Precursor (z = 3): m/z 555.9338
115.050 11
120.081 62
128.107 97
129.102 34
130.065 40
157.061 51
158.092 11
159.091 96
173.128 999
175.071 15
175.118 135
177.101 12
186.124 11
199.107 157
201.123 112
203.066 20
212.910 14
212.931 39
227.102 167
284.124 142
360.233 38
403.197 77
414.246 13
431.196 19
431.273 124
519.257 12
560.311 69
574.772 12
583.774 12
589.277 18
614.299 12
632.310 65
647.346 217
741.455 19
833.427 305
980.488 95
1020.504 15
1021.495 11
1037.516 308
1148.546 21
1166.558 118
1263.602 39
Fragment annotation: no ion series assigned
Top hit: unknown

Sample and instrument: Organism: Hyphomicrobium sp. MC8b. Recorded for this sample: strain: MC8b; material: cells; medium: mineral minimal medium; time: exponential phase; genome: PRJEB40967. Protease for the digest: trypsin. Instrument = Q Exactive HF.